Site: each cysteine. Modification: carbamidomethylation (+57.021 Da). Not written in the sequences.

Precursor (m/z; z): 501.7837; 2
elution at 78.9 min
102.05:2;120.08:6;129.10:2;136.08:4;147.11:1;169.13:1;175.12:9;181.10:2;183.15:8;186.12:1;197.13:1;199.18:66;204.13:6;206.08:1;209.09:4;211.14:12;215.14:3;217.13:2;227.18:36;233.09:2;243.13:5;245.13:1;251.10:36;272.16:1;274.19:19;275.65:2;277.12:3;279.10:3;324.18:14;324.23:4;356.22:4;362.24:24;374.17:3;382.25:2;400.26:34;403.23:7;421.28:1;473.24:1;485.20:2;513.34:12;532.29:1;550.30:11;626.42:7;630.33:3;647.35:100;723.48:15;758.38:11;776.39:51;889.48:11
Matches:
#1 LLEPFEVR (confidence 99%)
Theoretical neutral mass: 1001.5546 Da
Error: -1.7 ppm
Intensity explained: 66%
Bonds covered: 7 of 7
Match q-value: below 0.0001
Protein: Protein THEM6 (THEM6, Q8WUY1)
Species: Homo sapiens
Measured neutral mass: 1001.553 Da
Ions assigned: 102.05: imm(E) | 120.08: imm(F) | 175.12: y1 | 199.18: a2 | 215.14: internal LE-CO | 217.13: internal PF-CO | 227.18: b2 | 243.13: internal LE | 245.13: internal PF | 274.19: y2 | 275.65: y4 2+ | 277.12: internal FE | 324.18: y5 2+ | 356.22: b3 | 374.17: internal EPF | 403.23: y3 | 473.24: internal PFEV | 532.29: y4-H2O | 550.30: y4 | 630.33: y5-NH3 | 647.35: y5 | 758.38: y6-H2O | 776.39: y6 | 889.48: y7
Likely also present: DYPLIPVGK (2+), giving 147.11: y1 | 204.13: y2 | 279.10: b2 | 400.26: y4 | 513.34: y5 | 626.42: y6 | 723.48: y7

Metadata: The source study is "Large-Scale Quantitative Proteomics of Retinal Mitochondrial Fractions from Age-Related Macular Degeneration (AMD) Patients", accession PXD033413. Species: Homo sapiens. Conditions of this sample: material: retinal pigment epithelium, organelle-enriched fraction; clinical group: early AMD (Minnesota Grading System stage 2). The sample was digested using trypsin. For these measurements the instrument was Orbitrap Fusion Lumos.